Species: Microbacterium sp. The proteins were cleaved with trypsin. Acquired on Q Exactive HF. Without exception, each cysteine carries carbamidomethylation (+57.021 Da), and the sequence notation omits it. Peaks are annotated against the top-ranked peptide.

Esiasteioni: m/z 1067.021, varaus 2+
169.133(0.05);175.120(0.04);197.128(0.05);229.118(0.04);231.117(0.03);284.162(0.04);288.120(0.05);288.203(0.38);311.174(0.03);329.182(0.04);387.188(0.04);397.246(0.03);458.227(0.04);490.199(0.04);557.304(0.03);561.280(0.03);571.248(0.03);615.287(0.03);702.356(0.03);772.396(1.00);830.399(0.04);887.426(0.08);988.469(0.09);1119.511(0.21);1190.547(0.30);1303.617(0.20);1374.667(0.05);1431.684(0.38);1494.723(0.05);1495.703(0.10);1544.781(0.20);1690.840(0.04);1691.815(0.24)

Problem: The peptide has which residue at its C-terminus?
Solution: Arginine (R).

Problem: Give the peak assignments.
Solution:
- y1 +R, 175.120
- y2 +L, 288.203
- y8, 772.396
- y9 +D, 887.426
- y10 +T, 988.469
- y11 +M, 1119.511
- y12 +A, 1190.547
- y13 +L, 1303.617
- y14 +A, 1374.667
- y15 +G, 1431.684
- y16 +L, 1544.781
- b5, 490.199
- b7 +VL, 702.356
- b9 +GA, 830.399
- b6-H2O, 571.248
- int EV, 229.118
- int TGE, 288.120
- int TGEV, 387.188

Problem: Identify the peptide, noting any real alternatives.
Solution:
#1 MATGEVLGALAMTDPGAGSDLR | near certain, 99%